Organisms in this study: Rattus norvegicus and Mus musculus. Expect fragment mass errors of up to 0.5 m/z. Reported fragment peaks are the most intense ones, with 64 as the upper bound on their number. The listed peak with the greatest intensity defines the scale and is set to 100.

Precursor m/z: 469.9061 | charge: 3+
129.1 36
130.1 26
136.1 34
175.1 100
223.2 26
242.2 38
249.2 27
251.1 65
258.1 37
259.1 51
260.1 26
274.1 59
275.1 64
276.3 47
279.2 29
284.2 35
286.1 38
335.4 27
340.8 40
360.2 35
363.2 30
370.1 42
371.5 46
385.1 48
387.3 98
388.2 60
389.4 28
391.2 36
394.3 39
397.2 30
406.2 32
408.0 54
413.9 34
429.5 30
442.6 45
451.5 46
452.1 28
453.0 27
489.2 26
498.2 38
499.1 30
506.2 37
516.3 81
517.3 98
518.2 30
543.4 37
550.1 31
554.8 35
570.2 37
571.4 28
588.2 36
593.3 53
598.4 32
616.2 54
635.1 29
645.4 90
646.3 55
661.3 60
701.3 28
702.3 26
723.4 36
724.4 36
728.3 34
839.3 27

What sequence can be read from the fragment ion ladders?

The precursor's neutral mass is 1406.696 Da, given m/z 469.9061 and charge 3+.

The y series goes from the C-terminus, and its starting value is water plus a proton (19.018):
y1 175.1: +156.1 = R
y2 274.1: +99.0 = V
y3 387.3: +113.2 = L/I
y4 516.3: +129.0 = E
y5 645.4: +129.1 = E
Last y ion to MH+: 762.3 = residues not identified by this step

The b series is read from the N-terminus and starts from a proton (1.007):
b2 275.1: +274.1 = tentatively H + H
b4 517.3: +242.2 = a gap that fits E + L/I, or K/Q + N (order open)

From b 517.3, y 645.4 and the neutral mass: 246.0 = a gap that fits D + M, or F + V, or M(+15.99) + V (order open)

That gives [274.1 Da][242.2 Da][246.0 Da]EELVR; these steps do not settle the rest. L is written for L/I.

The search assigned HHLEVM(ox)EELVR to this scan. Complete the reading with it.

HH weighs 274.118, for the gap of 274.1.
LE weighs 242.127, for the gap of 242.2.
VM(ox) weighs 246.104, for the gap of 246.0.
Its calculated mass is 1406.698 Da, and the precursor gives 1406.696.

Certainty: 99%
What each peak is:
175.1 → y1
274.1 → y2
387.3 → y3
516.3 → y4
645.4 → y5
275.1 → b2
517.3 → b4
360.2 → a3
489.2 → a4
518.2 → b4 iso1